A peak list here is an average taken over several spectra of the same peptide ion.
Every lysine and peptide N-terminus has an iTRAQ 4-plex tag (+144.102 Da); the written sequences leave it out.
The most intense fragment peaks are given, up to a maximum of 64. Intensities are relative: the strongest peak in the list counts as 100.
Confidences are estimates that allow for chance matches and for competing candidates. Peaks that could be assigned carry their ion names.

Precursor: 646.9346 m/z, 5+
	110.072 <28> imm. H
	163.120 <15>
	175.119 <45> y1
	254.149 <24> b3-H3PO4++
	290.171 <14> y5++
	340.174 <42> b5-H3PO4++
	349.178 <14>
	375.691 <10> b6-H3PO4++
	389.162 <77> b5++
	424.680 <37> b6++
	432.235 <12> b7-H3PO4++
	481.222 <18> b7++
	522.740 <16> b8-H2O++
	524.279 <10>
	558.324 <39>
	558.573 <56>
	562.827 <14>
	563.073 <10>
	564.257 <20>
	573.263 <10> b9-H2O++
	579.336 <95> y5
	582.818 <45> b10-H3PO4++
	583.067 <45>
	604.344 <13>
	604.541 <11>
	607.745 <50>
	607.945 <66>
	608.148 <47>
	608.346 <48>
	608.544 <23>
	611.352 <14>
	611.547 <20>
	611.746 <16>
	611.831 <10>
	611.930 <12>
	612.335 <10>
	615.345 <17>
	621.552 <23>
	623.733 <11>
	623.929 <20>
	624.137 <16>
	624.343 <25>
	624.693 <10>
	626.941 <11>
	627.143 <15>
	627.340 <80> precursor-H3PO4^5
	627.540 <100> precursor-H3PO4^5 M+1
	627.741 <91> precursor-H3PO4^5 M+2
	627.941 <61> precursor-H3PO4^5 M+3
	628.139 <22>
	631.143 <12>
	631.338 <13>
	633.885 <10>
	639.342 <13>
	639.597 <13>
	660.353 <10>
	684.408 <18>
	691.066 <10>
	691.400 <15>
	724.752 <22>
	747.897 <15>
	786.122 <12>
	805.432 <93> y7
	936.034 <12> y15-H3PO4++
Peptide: HRS(+79.97)GDALTTVVVKQERLS(+79.97)PEPVAHR
Certainty: moderate, 80%
Close rivals: HRS(+79.97)GDALT(+79.97)TVVVKQERLSPEPVAHR, very weak, 5%; another sequence or form, very weak, 15%
Protein match: Smad nuclear-interacting protein 1 (Snip1, Q8BIZ6)
Protein positions: 16-40
Organism: Mus musculus

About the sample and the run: Sample source (organism): Mus musculus. Ion dissociation was performed by HCD.